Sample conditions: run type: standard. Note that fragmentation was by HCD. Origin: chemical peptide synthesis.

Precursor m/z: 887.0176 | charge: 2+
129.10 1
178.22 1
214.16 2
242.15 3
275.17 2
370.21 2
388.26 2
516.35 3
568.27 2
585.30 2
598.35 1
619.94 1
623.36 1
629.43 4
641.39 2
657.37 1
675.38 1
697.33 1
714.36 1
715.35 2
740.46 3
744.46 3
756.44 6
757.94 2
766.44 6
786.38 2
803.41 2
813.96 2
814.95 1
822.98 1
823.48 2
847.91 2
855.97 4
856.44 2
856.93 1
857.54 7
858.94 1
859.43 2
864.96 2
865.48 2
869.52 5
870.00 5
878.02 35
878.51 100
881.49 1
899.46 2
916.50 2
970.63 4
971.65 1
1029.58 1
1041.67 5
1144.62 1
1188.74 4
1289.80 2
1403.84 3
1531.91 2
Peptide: QIQNTFAILDLKLQK (confidence 99%)
Modifications: none; Calculated monoisotopic mass: 1772.0196 Da; Precursor error: +0.6 ppm; Observed mass: 1772.021 Da; Residues whose order the peaks leave open: none
Peak annotations:
y2 275.17
y3 388.26
y4 516.35
y5 629.43
y6 744.46
y7 857.54
y8 970.63
y9 1041.67
y10 1188.74
y11 1289.80
y12 1403.84
y13 1531.91
y13++ 766.44
y14++ 822.98
b2 242.15
b3 370.21
b5 585.30
b7 803.41
b8 916.50
b9 1029.58
b10 1144.62
b14++ 813.96
y1-H2O 129.10
y13-NH3++ 757.94
b5-NH3 568.27
b6-H2O 714.36
b6-NH3 715.35
b7-NH3 786.38
b8-NH3 899.46
a2 214.16
precursor-H2O++ 878.02
precursor-NH3++ 878.51
y14++ M+1 823.48